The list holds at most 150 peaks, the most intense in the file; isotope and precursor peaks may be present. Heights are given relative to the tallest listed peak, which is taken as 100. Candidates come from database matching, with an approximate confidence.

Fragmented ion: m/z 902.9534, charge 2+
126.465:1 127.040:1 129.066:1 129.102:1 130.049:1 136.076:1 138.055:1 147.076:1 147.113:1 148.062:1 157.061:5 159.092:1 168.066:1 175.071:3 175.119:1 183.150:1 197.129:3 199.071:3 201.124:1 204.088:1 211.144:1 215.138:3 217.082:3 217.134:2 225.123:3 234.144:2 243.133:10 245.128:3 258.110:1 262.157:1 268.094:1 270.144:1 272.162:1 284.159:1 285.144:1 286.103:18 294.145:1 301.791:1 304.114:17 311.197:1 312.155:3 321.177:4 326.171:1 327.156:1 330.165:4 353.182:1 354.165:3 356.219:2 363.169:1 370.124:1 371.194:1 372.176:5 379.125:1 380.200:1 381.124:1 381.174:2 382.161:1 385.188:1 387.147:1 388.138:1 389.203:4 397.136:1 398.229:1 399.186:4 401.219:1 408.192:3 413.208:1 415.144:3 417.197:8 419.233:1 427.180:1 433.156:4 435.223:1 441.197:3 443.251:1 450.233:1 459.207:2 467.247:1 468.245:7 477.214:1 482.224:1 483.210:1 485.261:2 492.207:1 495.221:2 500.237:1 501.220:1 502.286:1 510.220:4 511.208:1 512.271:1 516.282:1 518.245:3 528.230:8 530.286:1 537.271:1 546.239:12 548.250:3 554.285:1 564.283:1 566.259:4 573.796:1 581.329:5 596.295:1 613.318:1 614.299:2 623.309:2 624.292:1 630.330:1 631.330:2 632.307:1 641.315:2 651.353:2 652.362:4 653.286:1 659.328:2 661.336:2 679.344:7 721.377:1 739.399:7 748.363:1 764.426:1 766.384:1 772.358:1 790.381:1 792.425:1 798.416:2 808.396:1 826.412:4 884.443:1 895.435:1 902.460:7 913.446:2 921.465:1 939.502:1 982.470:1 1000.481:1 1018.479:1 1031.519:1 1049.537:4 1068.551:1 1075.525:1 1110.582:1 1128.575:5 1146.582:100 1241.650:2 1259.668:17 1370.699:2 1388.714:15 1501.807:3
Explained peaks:
129.102  y1-H2O
136.076  Y immonium
147.076  a2
147.113  y1
157.061  b2-H2O
175.071  b2
183.150  int. LP-CO
199.071  int. SE-H2O
211.144  int. LP
215.138  int. EI-CO
217.082  int. SE
217.134  int. PF-CO
225.123  int. EI-H2O
234.144  y2
243.133  int. EI
245.128  int. PF
272.162  int. SAL
286.103  b3-H2O
304.114  b3
312.155  int. SEI-H2O
321.177  y3
330.165  int. SEI
354.165  int. EIE-H2O
356.219  int. IEL
372.176  int. EIE
389.203  a4
399.186  b4-H2O
408.192  int. PFY
417.197  b4
435.223  int. YSAL
450.233  y4-H2O
459.207  int. SEIE
468.245  y4
485.261  int. EIEL
495.221  int. PFYS
518.245  a5
528.230  b5-H2O
546.239  b5
566.259  int. PFYSA
573.796  y10 2+
581.329  y5
630.330  y11 2+
631.330  a6
641.315  b6-H2O
652.362  y6
659.328  b6
679.344  int. PFYSAL
739.399  y7
884.443  y8-H2O
1031.519  y9-H2O
1049.537  y9
1128.575  y10-H2O
1146.582  y10
1241.650  y11-H2O
1259.668  y11
1370.699  y12-H2O
1388.714  y12
1501.807  y13
Sequence: SSEIELPFYSALFSSK
Assignment confidence: 99%
Mods: none
Chemical formula: C84H125N17O27
Mass error: -0.5 ppm
Matched intensity: 80%
Cleavages seen: 13 of 15
Precursor neutral mass: 1803.892 Da
Specificity: one end was not made by the enzyme
Order not fixed by the main ion series: F8-Y9

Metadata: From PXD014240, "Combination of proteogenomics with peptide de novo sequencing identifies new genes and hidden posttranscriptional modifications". The analysed material came from Sordaria macrospora. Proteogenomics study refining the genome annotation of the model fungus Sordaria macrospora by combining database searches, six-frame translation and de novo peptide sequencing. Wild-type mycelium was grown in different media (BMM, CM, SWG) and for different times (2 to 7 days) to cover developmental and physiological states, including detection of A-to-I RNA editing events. The sample: strain: R19027 (wild type); genotype: wild type; genome: PRJNA391581; material: mycelium; time: 7 days; medium: BMM liquid medium; method: trypsin digestion, pH 8. Protease used: trypsin.